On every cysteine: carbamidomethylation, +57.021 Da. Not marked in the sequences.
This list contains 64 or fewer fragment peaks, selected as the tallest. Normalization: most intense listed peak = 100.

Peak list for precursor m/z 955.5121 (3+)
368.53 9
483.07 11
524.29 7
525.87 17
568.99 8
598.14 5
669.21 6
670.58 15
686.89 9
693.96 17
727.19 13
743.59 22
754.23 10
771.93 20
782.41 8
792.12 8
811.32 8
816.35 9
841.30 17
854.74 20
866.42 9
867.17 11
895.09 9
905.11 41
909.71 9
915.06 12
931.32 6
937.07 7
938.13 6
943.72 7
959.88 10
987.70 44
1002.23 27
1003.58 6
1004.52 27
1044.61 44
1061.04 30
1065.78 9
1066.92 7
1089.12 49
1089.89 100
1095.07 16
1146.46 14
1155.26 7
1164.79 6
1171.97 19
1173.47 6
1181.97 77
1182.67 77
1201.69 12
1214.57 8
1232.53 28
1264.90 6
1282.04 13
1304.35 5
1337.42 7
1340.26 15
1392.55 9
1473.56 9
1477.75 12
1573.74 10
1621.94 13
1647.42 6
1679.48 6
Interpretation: ANDTVWGLAQQHGVSVQSIEKLNQIK as its M+1 isotope [0.40]; else ANDTVWGLAQQHGVSVQ[+0.9840]SIEKLNQIK [0.30]; else ANDTVWGLAQQ[+0.9840]HGVSVQSIEKLNQIK [0.10]; else anything else [0.20]
Precursor neutral mass: 2863.514 Da (M+1 peak)
Fragment matches for the leading candidate:
1181.97  b22++ or y21++
1089.12  y20++
987.70  b19-H2O++
1061.04  b20++ or y19++
1004.52  y18++
743.59  y6+ or y13++
771.93  y14++
693.96  y12++
1282.04  y23++
1477.75  b14+
483.07  b5-H2O+
669.21  b6-H2O+

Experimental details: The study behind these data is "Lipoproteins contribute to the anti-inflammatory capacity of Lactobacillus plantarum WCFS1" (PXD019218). The origin of the sample is Lactiplantibacillus plantarum WCFS1. The sample: strain: WCFS1; material: culture supernatant proteins; medium: chemically defined medium; extract: TCA precipitation, SDS-PAGE gel slices; genotype: wild type; fraction: gel slice 3. Digested with trypsin. Fragmentation: CID; instrument: LTQ Orbitrap. Fragment m/z values are accurate only to about 0.5.